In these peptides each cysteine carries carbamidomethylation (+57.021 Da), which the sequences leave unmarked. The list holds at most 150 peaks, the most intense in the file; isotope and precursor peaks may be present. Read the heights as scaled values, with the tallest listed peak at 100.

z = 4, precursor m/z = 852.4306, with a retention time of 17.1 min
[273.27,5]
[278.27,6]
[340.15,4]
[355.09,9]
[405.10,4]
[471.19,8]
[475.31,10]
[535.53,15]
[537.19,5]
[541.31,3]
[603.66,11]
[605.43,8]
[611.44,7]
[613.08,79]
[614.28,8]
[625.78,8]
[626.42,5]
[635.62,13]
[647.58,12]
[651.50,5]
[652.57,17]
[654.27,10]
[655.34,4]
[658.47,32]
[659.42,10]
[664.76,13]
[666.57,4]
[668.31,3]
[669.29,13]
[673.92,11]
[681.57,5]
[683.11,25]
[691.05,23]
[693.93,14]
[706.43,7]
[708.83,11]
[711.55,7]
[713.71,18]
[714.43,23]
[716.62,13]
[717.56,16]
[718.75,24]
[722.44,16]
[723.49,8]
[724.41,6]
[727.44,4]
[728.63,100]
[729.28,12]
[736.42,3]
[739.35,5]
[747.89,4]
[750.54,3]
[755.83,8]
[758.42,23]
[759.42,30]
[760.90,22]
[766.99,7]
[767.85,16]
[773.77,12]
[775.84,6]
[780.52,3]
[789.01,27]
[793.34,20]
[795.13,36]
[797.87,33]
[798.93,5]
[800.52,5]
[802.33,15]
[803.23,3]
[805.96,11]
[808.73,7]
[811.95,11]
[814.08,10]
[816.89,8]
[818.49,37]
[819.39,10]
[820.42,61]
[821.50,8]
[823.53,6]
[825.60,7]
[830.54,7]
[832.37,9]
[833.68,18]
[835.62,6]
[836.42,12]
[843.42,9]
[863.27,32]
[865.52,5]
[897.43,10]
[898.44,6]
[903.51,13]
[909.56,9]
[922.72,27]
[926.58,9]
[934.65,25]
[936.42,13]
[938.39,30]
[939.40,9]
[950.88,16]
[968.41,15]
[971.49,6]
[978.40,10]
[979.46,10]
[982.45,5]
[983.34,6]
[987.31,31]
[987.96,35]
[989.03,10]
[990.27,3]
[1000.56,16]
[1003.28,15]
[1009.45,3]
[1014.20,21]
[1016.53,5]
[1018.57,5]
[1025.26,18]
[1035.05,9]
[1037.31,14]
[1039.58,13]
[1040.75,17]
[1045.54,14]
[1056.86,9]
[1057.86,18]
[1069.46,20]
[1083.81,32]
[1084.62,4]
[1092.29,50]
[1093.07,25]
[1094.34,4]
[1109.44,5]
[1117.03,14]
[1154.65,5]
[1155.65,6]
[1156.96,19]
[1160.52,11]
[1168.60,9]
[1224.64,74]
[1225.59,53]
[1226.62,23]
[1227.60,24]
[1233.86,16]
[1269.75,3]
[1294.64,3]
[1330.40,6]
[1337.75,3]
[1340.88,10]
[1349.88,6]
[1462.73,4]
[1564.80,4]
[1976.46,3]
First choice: HTEHVTDPKEQTKAELQPLPGETEHVAEAGK, probability 99%
Modifications: none; Elemental formula: C146H232N42O52; Intensity explained: 31%; Bonds covered: 12 of 30; Neutral mass: 3405.693 Da
Fragment annotation: 728.63 b19+++; 613.08 y12++; 1224.64 y12; 820.42 b7; 1225.59 y12 isotope; 1092.29 b19++; 863.27 y24+++; 658.47 b17+++; 987.31 b17++; 938.39 y18++; 760.90 b20+++; 1233.86 b22++; 802.33 b7-H2O or b14++; 968.41 y27+++; 1045.54 b9; 1117.03 y21++; 475.31 y5; 821.50 b7 isotope; 711.55 y7; 1109.44 y11-H2O; 340.15 a3; 1337.75 y13

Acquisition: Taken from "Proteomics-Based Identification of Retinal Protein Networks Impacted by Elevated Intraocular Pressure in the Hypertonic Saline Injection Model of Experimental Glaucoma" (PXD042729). The sample was sourced from Rattus norvegicus. The digest was prepared with trypsin. The instrument used was LTQ Orbitrap Velos. Fragment masses are of low resolution, good to about 0.5 m/z.